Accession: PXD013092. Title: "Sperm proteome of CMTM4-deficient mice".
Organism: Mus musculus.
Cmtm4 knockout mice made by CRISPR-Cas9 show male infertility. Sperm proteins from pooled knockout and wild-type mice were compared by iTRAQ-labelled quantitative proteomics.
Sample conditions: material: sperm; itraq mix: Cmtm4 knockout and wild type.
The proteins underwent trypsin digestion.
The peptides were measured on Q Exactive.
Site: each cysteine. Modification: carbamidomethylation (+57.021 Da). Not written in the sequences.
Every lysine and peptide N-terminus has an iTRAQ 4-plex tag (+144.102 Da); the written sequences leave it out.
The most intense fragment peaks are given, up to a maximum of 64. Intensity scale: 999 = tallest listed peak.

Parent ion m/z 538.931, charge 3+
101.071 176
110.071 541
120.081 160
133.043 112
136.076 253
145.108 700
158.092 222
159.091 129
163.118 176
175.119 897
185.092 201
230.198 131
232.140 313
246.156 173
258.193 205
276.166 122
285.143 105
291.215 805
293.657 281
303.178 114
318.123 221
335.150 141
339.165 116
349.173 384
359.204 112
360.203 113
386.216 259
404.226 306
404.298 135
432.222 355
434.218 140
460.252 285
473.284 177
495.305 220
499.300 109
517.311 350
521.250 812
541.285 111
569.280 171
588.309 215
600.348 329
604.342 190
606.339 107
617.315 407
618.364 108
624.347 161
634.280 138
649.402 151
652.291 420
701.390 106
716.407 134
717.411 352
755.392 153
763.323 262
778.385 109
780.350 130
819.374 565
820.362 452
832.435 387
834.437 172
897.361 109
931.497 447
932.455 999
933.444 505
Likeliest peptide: TADHQYMEGFK 99%
PTMs: only the fixed ones | Calculated mass: 1613.7752 Da | Cleavages seen: 8 of 10 | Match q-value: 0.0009 | Taxon: Mus musculus | Residues whose order the peaks leave open: A2-D3, G9-F10
Fragment assignments: immonium Q 101.071, immonium H 110.071, immonium F 120.081, immonium Y 136.076, cleaved tag 145.108, b1 246.156, b4++ 285.143, y1 291.215, b5++ 349.173, a3 404.226, b3 432.222, y3 495.305, a4 541.285, b4 569.280, y4-H2O 606.339, y4 624.347, y5 755.392